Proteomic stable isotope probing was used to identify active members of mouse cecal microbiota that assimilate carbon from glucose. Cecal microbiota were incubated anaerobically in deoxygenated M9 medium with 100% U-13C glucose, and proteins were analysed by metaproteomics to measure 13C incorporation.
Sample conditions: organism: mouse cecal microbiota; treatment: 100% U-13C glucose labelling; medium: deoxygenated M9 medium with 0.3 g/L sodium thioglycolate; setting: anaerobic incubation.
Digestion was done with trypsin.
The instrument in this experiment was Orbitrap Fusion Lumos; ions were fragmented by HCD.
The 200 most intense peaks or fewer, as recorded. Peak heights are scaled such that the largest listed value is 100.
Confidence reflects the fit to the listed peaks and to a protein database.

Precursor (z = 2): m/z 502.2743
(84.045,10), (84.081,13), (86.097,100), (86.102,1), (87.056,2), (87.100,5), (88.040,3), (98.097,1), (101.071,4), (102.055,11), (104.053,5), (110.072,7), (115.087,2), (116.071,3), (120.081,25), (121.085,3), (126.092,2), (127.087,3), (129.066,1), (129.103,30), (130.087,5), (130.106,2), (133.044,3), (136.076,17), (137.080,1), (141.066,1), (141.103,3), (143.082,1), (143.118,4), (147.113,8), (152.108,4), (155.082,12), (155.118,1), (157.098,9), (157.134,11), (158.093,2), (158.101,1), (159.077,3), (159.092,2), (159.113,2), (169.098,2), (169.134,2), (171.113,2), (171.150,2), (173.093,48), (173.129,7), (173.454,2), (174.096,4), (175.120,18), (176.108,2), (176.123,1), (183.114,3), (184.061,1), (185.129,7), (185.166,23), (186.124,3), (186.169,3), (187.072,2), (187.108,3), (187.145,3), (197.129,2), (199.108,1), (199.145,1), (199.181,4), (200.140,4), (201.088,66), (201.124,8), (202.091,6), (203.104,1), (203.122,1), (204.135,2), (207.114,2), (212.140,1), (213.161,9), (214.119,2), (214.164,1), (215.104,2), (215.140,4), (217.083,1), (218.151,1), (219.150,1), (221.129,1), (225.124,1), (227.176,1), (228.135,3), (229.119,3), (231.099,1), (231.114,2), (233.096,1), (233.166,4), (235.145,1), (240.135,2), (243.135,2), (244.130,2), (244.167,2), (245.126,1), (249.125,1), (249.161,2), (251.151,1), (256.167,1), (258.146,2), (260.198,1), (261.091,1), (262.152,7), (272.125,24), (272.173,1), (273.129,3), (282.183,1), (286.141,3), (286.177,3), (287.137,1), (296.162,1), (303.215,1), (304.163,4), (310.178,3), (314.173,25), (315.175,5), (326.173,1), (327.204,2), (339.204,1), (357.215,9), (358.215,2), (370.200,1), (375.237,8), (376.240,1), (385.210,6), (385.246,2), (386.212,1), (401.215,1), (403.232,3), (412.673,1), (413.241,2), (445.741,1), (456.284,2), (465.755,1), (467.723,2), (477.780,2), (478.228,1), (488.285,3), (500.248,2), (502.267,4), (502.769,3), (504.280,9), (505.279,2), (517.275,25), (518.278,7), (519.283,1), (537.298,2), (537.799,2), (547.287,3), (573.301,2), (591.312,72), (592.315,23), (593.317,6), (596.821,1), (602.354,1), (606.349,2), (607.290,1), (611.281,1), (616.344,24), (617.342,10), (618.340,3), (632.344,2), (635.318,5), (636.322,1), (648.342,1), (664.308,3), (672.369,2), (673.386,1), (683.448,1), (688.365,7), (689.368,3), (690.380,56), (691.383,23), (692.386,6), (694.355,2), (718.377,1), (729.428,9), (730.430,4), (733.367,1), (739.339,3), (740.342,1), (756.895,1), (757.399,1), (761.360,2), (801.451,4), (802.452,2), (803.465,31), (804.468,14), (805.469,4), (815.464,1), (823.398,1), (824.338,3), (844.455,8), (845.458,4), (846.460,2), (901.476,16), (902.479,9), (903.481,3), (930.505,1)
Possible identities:
  EAIVSEISR	45%
  AEIVSEISR	45%
Another sequence also explains some of the peaks.
Neutral mass: 1002.534 Da
Assignments (best match):
84.05  E-H2O immonium
86.10  L/I immonium
87.10  L/I immonium iso1
102.06  a1+
157.13  internal AI-CO
158.09  y1-NH3+
159.11  internal VS-CO
169.10  internal VS-H2O
173.09  a2+
173.13  internal IS-CO
174.10  a2+ iso1
175.12  y1+
176.12  y1+ iso1
183.11  internal IS-H2O
185.13  internal AI
185.17  internal IV-CO
186.17  internal IV-CO iso1
187.11  internal VS
201.09  b2+
201.12  internal IS
202.09  b2+ iso1
213.16  internal IV
214.16  internal IV iso1
215.14  internal EI-CO
217.08  internal SE
225.12  internal EI-H2O
243.14  internal EI
244.13  y4-NH3++
245.13  y2-NH3+
262.15  y2+
286.18  a3+
296.16  y5++
314.17  b3+
315.18  b3+ iso1
375.24  y3+
376.24  y3+ iso1
385.25  a4+
413.24  b4+
504.28  y4+
505.28  y4+ iso1
573.30  y5-H2O+
591.31  y5+
592.32  y5+ iso1
593.32  y5+ iso2
672.37  y6-H2O+
690.38  y6+
691.38  y6+ iso1
692.39  y6+ iso2
803.47  y7+
804.47  y7+ iso1
805.47  y7+ iso2